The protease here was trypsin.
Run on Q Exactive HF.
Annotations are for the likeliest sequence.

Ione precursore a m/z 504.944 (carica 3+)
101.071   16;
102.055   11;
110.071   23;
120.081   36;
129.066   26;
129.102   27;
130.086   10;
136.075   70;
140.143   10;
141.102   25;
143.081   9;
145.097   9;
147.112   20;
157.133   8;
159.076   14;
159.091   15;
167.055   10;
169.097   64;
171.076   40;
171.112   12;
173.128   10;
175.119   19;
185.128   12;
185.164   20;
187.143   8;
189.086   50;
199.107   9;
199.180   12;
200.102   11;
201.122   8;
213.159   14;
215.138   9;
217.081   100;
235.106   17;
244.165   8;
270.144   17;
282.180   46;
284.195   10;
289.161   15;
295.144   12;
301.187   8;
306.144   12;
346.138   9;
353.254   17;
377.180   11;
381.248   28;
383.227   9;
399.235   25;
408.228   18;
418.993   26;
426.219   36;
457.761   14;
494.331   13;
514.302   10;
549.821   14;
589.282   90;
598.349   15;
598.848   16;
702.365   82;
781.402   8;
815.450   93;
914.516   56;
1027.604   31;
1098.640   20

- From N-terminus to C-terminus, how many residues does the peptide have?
  Length: 13 residues.

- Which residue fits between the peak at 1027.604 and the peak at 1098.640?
  A difference of 71.036 is observed; it matches alanine (A), residue mass 71.037.

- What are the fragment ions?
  {"y1 +R": 175.12, "y2 +N": 289.16, "y3 +H": 426.22, "y4 +Y": 589.28, "y4++": 295.14, "y5 +L": 702.37, "y6 +L": 815.45, "y6++": 408.23, "y7 +V": 914.52, "y7++": 457.76, "y8 +L": 1027.60, "y8++": 514.30, "y9 +A": 1098.64, "y9++": 549.82, "y10++ +P": 598.35, "y10+++": 399.24, "b2 +TD": 217.08, "a2": 189.09, "internal PA-CO": 141.10, "internal AL-CO": 157.13, "internal PA": 169.10, "internal TP-CO": 171.11, "internal AL": 185.13, "internal LV-CO": 185.16, "internal TP": 199.11, "internal LV": 213.16, "internal TPA": 270.14, "internal PAL": 282.18, "internal ALV": 284.20, "internal PALV": 381.25, "internal TPAL": 383.23, "internal PALVL": 494.33, "imm H": 110.07, "imm Y": 136.08, "y10++ iso1": 598.85}

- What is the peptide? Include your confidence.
  TDTPALVLLYHNR
Certainty: 0.99